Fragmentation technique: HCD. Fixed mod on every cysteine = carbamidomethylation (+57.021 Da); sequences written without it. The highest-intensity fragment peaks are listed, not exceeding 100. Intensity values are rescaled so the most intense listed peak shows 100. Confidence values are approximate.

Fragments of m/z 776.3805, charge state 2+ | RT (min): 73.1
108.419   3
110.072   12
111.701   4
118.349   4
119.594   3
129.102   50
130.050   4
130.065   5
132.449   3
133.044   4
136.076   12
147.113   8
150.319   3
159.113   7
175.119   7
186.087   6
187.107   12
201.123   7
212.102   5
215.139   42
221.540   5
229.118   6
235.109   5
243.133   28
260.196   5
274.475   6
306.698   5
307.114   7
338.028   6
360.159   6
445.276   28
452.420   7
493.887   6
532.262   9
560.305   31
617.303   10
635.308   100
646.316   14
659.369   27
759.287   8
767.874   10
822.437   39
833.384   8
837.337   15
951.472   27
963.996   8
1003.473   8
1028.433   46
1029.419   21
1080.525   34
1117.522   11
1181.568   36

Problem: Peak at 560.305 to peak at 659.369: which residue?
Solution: The gap amounts to 99.064; the matching residue is valine (V) at residue mass 99.068.

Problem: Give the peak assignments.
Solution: 147.113 (y1 +K); 260.196 (y2 +L); 445.276 (y4 +GQ); 560.305 (y5 +N[Deamidated]); 659.369 (y6 +V); 822.437 (y7 +Y); 951.472 (y8 +E); 1080.525 (y9 +E); 1181.568 (y10 +T); 243.133 (b2 +LE); 129.102 (y1-H2O); 646.316 (y11-H2O++); 215.139 (a2); 767.874 (precursor-NH3++); 186.087 (GQ internal); 136.076 (immonium Y)

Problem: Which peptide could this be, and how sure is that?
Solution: LEQTEEYVN[Deamidated]GQLK
Match confidence: high

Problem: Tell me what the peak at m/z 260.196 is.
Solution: The ion at m/z 260.196 is y2, corresponding to the last 2 residues (LK), charge 1+.

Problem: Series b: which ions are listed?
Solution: b2.

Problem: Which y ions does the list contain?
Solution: y1, y2, y4, y5, y6, y7, y8, y9 and y10.